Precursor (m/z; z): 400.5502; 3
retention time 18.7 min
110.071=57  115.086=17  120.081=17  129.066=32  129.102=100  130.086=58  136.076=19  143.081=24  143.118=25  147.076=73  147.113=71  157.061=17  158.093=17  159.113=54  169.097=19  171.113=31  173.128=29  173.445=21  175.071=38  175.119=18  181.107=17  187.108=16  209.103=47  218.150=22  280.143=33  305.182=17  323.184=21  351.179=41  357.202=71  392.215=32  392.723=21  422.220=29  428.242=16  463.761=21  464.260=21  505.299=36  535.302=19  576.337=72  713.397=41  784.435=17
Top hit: SSVAAAHALSSAK
Reliability: 99%
Modified residues: none
Elemental formula: C50H86N16O18
Precursor error: -1.5 ppm
Bonds covered: 11 of 12
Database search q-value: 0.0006
From protein: arsenite-transporting ATPase (HMPREF0397_1651, D5REL6)
Protein positions: 16-28
Protein's organism: Fusobacterium nucleatum
Precursor neutral mass: 1198.629 Da
Order taken from the database: none
Fragment ions:
110.07,immonium H
115.09,internal-AA-CO
129.10,y_1-H2O+
130.09,y_1-NH3+
143.08,internal-AA
143.12,internal-VA-CO
147.08,a_2+
147.11,y_1+
157.06,b_2-H2O+
159.11,internal-SV-CO
169.10,internal-SV-H2O
171.11,internal-VA
175.07,b_2+
187.11,internal-SV
209.10,internal-AH
218.15,y_2+
280.14,internal-AAH
305.18,y_3+
351.18,internal-AAAH
357.20,y_7++
392.22,y_4+
392.72,y_8++
428.24,y_9++
463.76,y_10++
464.26,y_10++ isotope
505.30,y_5+
576.34,y_6+
713.40,y_7+
784.44,y_8+

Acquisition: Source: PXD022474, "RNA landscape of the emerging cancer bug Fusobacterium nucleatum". The material is from Fusobacterium nucleatum subsp. nucleatum ATCC 23726. The study maps the RNA landscape of Fusobacterium nucleatum and tests the regulatory sRNA FoxI by proteomics. Total protein or outer membrane fractions were analysed from bacteria carrying an empty vector, a FoxI overexpression plasmid, or a plasmid expressing the mutant FoxI-3C, with a gel region of interest analysed. Experimental condition: strain: ATCC 23726. The digestion used trypsin. Measured on Orbitrap Fusion (HCD).